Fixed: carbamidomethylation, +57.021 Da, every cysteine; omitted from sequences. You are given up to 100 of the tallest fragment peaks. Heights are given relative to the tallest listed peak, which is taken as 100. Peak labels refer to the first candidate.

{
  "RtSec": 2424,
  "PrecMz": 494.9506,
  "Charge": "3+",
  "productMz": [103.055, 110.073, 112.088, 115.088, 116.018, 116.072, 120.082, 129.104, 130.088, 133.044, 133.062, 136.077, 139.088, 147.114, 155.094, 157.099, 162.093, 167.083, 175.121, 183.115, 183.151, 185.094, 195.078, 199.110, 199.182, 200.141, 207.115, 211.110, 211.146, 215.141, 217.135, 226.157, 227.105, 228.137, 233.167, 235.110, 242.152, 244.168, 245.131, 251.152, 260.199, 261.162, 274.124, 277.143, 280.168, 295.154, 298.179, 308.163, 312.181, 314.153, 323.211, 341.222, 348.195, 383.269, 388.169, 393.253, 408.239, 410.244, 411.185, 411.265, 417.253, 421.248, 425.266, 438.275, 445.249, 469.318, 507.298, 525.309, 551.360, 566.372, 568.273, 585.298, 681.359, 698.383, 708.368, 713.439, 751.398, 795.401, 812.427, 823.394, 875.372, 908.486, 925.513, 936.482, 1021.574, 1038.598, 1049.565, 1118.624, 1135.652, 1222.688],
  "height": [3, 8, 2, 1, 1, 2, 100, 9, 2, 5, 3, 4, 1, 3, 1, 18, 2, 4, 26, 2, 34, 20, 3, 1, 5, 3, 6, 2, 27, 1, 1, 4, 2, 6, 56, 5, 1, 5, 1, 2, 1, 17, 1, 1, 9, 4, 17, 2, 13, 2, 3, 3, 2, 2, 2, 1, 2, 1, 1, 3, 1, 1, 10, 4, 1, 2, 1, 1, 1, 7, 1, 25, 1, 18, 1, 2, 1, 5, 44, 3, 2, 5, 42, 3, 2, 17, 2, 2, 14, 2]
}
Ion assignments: 175.121 y1+ +R, 312.181 y2+ +H, 425.266 y3+ +L, 585.298 y4+ +C, 698.383 y5+ +L, 812.427 y6+ +N, 925.513 y7+ +L, 1038.598 y8+ +L, 1135.652 y9+ +P, 1222.688 y10+ +S, 261.162 b2+ +IF, 348.195 b3+ +S, 445.249 b4+ +P, 295.154 y2-NH3+, 408.239 y3-NH3+, 568.273 y4-NH3+, 681.359 y5-NH3+, 795.401 y6-NH3+, 908.486 y7-NH3+, 1021.574 y8-NH3+, 1118.624 y9-NH3+, 233.167 a2+, 417.253 a4+, 157.099 internal SP-CO, 167.083 internal SP-H2O, 183.151 internal PL-CO, 185.094 internal SP, 200.141 internal LN-CO, 207.115 internal FS-CO, 211.146 internal PL, 228.137 internal LN, 235.110 internal FS, 251.152 internal LH, 274.124 internal LC, 280.168 internal SPL-H2O, 298.179 internal SPL, 341.222 internal LLN, 388.169 internal NLC, 411.185 internal CLH, 411.265 internal SPLL, 438.275 internal PLLN, 551.360 internal PLLNL, 110.073 immonium H, 112.088 immonium R-NH3, 120.082 immonium F, 133.044 immonium C(cam)
Call: IFSPLLNLCLHR - probable, 90%
Modifications: only the fixed ones
Chemical formula: C68H111N19O16S
Calculated monoisotopic mass: 1481.8177 Da
Mass error: +8.3 ppm
Intensity explained: 85%
From protein: 30S ribosomal protein S9, putative (PF3D7_1413400, Q8ILW1)
Location: 560-571
Taxon: Plasmodium falciparum

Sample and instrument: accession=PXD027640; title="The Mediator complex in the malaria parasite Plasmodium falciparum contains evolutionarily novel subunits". Sample from Plasmodium falciparum 3D7. Conditions of this sample: strain: 3D7; genotype: PfMed31 HA-tagged; treatment: bait: PfMed31-HA. The proteins were cleaved with trypsin. Spectrometer: Q Exactive.